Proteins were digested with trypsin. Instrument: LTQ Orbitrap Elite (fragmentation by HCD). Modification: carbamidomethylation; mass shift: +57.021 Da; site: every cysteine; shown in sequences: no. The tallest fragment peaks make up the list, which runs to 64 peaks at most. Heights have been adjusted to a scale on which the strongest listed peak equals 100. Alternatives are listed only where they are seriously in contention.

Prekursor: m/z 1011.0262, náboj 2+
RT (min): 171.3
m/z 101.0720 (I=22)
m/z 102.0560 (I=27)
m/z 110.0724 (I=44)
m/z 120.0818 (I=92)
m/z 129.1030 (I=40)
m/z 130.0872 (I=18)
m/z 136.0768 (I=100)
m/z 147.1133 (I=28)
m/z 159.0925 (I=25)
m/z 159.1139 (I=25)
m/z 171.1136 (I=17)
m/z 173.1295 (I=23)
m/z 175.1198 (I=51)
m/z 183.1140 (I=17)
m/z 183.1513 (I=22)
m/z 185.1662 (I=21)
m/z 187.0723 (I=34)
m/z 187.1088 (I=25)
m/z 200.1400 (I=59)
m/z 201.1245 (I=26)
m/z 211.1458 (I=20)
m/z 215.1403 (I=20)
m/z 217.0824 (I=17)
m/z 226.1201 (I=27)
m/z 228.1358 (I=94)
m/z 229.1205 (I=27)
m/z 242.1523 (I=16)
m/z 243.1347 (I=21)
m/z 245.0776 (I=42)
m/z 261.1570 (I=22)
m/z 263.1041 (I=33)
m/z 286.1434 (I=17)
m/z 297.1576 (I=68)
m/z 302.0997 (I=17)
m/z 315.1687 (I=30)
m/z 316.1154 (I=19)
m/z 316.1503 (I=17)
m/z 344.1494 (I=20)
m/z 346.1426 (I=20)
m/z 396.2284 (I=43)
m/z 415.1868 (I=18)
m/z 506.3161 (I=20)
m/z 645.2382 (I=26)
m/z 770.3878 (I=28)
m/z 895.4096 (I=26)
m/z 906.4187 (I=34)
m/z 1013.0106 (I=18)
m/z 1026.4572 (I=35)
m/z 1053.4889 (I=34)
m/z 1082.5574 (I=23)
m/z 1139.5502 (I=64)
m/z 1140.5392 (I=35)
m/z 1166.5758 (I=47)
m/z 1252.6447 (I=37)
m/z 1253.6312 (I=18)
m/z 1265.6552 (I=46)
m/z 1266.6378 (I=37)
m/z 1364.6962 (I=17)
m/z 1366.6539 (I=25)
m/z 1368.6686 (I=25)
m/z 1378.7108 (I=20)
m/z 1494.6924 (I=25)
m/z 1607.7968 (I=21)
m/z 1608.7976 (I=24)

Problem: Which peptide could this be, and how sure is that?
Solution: NISVIQNILMNCDIFAR, very high

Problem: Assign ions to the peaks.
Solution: 175.1198 [y1+], 506.3161 [y4+], 895.4096 [y7+], 1026.4572 [y8+], 1139.5502 [y9+], 1252.6447 [y10+], 1366.6539 [y11+], 1494.6924 [y12+], 1607.7968 [y13+], 228.1358 [b2+], 315.1687 [b3+], 297.1576 [b3-H2O+], 396.2284 [b4-H2O+], 200.1400 [a2+], 101.0720 [immonium Q], 120.0818 [immonium F], 1608.7976 [y13+ isotope]

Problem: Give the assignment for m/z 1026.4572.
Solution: m/z: 1026.4572 | Ion: y8+ | Description: the last 8 residues (MNCDIFAR), charge 1+

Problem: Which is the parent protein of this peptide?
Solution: Cation-transporting ATPase (CAALFM_C202490CA, A0A1D8PGL4), residues 1013 to 1029.

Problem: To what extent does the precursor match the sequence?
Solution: Since the calculated m/z is 1011.0190, the error works out to +7.1 ppm.